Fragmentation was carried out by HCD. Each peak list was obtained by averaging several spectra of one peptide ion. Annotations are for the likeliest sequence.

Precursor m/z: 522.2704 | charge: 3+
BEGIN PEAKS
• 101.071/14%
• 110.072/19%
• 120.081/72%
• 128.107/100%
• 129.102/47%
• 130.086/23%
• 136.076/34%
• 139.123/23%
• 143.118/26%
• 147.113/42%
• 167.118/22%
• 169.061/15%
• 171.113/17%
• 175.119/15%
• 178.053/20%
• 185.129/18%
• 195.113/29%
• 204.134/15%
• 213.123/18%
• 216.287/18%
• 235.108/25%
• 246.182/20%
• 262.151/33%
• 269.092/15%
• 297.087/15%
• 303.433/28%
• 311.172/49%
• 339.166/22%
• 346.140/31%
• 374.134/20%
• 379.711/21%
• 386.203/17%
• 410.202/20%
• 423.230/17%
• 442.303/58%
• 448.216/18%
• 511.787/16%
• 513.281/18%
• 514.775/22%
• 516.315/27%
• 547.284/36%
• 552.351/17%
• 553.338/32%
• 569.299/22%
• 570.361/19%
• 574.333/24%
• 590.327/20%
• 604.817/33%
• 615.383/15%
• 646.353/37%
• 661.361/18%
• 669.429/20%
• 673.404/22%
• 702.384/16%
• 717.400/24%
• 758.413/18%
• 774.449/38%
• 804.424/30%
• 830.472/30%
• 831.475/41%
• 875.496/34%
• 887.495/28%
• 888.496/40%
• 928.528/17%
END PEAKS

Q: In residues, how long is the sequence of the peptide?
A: Number of residues: 15.

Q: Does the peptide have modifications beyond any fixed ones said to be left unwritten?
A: No modifications to list.

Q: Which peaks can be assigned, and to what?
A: 147.113: y1, 204.134: y2, 574.333: y5, 673.404: y6, 774.449: y7, 875.496: y8, 511.787: y9^2, 569.299: y10^2, 604.817: y11^2, 661.361: y12^2, 129.102: y1-H2O, 130.086: y1-NH3, 169.061: b2-H2O, 339.166: b4-H2O, 410.202: b5-H2O, 101.071: immonium Q, 120.081: immonium F

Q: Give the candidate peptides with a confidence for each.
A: EGGLADFTTVNQKGK (prob. 99%)

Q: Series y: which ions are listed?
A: y1, y2, y5, y6, y7, y8, y9, y10, y11 and y12.

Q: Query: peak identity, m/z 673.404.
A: It is y6 at m/z 673.404: the last 6 residues (VNQKGK), charge 1+.